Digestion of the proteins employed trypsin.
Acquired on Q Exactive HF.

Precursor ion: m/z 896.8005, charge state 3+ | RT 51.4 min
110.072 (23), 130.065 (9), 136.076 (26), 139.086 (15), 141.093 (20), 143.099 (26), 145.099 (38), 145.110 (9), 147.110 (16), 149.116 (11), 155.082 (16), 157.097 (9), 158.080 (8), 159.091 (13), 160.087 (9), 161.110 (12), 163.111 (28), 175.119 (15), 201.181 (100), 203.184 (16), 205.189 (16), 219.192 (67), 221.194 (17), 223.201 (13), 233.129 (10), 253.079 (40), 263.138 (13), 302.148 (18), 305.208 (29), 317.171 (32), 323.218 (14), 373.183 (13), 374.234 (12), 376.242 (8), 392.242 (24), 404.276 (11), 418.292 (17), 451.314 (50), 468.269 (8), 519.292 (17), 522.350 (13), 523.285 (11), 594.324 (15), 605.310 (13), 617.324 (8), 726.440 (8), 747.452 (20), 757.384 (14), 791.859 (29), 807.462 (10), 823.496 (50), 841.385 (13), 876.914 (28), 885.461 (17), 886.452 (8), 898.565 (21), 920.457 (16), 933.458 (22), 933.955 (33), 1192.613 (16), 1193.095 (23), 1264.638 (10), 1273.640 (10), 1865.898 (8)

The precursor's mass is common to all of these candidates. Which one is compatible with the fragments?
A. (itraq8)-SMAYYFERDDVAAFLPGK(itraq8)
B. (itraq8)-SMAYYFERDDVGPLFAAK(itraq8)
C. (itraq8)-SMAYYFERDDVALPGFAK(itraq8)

Pick C, (itraq8)-SMAYYFERDDVALPGFAK(itraq8).

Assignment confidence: high, 99%
Fragment annotation:
m/z 823.496: y5
m/z 451.314: y1
m/z 933.955: b13^2 isotope
m/z 791.859: b10^2
m/z 876.914: b12^2
m/z 136.076: Imm-Y
m/z 392.242: b1
m/z 933.458: b13^2
m/z 302.148: int. PGF
m/z 920.457: b5
m/z 594.324: b3
m/z 757.384: b4
m/z 522.350: y2
m/z 841.385: b11^2
m/z 523.285: b2
m/z 1865.898: b13
m/z 726.440: y4